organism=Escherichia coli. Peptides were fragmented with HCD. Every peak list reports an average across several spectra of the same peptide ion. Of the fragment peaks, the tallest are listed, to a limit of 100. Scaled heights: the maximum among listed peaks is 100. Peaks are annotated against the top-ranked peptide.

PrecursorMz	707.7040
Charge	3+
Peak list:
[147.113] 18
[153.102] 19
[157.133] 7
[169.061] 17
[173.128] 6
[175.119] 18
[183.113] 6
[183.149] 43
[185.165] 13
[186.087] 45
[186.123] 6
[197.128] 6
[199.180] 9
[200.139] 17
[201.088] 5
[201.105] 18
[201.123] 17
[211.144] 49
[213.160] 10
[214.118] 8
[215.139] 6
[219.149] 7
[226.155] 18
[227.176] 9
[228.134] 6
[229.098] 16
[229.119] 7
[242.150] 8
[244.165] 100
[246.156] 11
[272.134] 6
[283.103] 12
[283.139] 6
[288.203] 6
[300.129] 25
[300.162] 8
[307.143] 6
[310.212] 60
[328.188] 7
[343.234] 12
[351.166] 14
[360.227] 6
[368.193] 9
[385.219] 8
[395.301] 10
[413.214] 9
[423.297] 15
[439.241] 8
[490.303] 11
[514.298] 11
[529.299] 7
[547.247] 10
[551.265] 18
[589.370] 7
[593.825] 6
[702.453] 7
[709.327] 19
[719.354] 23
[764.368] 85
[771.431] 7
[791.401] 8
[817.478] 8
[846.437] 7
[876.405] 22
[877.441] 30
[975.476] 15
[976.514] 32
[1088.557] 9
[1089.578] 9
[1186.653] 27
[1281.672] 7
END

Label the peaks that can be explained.
147.11 y1; 169.06 b2-NH3; 186.09 b2; 226.16 y2-H2O; 244.17 y2; 272.13 a3; 283.10 b3-NH3; 300.13 b3; 300.16 int NGK; 328.19 int DLV; 343.23 y3; 360.23 int LVF; 385.22 a4; 413.21 b4; 490.30 y4; 589.37 y5; 702.45 y6; 817.48 y7; 846.44 y15-NH3²⁺; 1281.67 y11

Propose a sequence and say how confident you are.
ANNIQNGKFDTTDLVFVPK
P(correct): 0.99
Also possible: n/a

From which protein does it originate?
Type I restriction enzyme EcoKI specificity subunit (hsdS, P05719), residues 46 to 64.